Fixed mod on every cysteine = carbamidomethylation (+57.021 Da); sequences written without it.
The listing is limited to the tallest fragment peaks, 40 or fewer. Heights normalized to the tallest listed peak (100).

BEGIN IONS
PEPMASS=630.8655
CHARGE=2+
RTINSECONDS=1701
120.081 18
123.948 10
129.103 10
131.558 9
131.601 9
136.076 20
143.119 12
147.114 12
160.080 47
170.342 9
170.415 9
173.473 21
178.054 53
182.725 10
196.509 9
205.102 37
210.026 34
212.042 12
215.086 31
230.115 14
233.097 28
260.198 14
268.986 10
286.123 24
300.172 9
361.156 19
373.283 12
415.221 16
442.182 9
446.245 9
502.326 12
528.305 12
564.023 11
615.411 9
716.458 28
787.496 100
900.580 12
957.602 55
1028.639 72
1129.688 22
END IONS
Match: MTAGIATLEILK
Probability correct: 99%
Other contenders: -
Mods: none
Precursor error: +0.4 ppm
Matched intensity: 61%
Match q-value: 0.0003
Protein's organism: Kuenenia stuttgartiensis
Annotation: 147.114 (y1); 260.198 (y2); 373.283 (y3); 502.326 (y4); 615.411 (y5); 716.458 (y6); 787.496 (y7); 900.580 (y8); 957.602 (y9); 1028.639 (y10); 1129.688 (y11); 233.097 (b2); 361.156 (b4); 129.103 (y1-H2O); 215.086 (b2-H2O); 286.123 (b3-H2O); 205.102 (a2); 230.115 (internal TAG); 415.221 (internal ATLE)

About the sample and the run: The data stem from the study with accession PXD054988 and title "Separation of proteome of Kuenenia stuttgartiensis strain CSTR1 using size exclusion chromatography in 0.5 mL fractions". The sample originates from Candidatus Kuenenia stuttgartensis. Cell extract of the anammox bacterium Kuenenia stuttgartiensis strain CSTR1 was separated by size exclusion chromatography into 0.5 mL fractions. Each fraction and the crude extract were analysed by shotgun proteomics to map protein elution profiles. Experimental condition: run type: fraction series; strain: CSTR1; material: cell extract; extract: size exclusion fraction F18 (0.5 mL); fraction: F18. Cleaved with trypsin. Spectra were recorded on Orbitrap Fusion using HCD fragmentation.